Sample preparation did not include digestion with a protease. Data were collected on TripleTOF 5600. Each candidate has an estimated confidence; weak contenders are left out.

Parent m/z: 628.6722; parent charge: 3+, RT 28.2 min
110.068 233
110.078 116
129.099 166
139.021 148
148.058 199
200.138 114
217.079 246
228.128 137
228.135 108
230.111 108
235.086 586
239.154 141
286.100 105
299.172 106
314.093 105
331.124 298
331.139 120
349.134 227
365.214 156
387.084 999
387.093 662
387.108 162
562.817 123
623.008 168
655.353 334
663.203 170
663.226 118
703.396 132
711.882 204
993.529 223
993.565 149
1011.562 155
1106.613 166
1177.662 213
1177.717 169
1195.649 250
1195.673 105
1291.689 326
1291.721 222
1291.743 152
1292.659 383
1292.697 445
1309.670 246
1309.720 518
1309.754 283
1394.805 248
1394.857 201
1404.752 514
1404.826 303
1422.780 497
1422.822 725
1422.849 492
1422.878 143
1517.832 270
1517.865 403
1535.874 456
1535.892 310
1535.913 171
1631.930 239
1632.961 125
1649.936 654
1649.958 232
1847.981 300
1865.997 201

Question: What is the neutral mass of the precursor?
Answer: Multiplying (m/z − 1.00728) by 3 gives a neutral mass of 1882.995 Da.

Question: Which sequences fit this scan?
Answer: {"QVKNFVASHIANILNSE": "confident"}

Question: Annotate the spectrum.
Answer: y1 at 148.06, y2 at 235.09, y3 at 349.13, b2 at 228.14, b9 at 1011.56, b10^2+ at 562.82, b11 at 1195.65, b12 at 1309.72, b12^2+ at 655.35, b13 at 1422.78, b13^2+ at 711.88, b14 at 1535.87, b15 at 1649.94, y2-H2O at 217.08, y3-H2O at 331.12, b9-H2O at 993.53, b10-H2O at 1106.61, b11-H2O at 1177.66, b12-H2O at 1291.69, b12-NH3 at 1292.66, b13-H2O at 1404.75, b13-NH3^2+ at 703.40, b14-H2O at 1517.87, b15-H2O at 1631.93, a2 at 200.14, a13 at 1394.81, prec-NH3^3+ at 623.01, int IAN at 299.17

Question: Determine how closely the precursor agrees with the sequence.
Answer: +2.5 ppm, based on a calculated m/z of 628.6706.